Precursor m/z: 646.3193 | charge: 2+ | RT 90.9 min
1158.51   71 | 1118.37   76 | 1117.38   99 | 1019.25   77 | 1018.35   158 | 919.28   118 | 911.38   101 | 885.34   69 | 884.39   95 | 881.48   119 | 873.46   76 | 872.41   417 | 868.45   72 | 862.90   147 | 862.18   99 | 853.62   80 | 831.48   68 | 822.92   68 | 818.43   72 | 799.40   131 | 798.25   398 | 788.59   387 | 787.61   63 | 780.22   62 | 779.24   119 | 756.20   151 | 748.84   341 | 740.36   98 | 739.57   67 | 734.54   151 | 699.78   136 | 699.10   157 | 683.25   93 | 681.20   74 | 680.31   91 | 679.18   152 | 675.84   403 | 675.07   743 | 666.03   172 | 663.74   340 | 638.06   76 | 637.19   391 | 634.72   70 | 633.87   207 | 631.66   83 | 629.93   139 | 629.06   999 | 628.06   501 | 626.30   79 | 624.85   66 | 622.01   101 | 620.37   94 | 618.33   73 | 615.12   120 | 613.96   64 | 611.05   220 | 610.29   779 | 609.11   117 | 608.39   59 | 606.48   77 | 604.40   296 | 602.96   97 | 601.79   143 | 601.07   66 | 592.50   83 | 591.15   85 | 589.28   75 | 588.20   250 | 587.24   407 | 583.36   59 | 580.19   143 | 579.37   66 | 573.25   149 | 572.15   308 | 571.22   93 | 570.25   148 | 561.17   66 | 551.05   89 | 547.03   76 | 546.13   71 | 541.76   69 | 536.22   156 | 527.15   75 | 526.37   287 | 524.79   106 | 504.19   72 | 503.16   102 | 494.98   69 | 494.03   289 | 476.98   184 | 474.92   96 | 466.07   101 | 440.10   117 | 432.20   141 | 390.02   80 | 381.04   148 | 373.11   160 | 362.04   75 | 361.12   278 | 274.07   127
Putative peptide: (-17.03)-QPGDIDFYVVR
Certainty: very likely, 90%
Elemental formula: C60H86N14O18
Mass error: -0.3 ppm
Bonds covered: 7 of 10
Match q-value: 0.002
Species: Escherichia coli
Measured neutral mass: 1290.624 Da
Residues the ladder does not order: Q1-D4
Peaks accounted for: 274.07 = y2 | 373.11 = y3 | 536.22 = y4 | 683.25 = y5 | 798.25 = y6 | 911.38 = y7 | 381.04 = b4 | 494.03 = b5 | 609.11 = b6 | 756.20 = b7 | 919.28 = b8 | 1018.35 = b9 | 1117.38 = b10 | 476.98 = b5-NH3 | 637.19 = precursor-H2O++ | 494.98 = b5 13C | 799.40 = y6 13C | 1019.25 = b9 13C | 1118.37 = b10 13C

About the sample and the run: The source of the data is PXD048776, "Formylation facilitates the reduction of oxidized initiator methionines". Taxon: Escherichia coli. The sample: method: C18 nanoLC, Orbitrap Fusion Lumos, positive mode, DDA CID. The enzyme used for digestion was trypsin. Spectra were acquired by CID fragmentation. Fragment masses are of low resolution, good to about 0.5 m/z.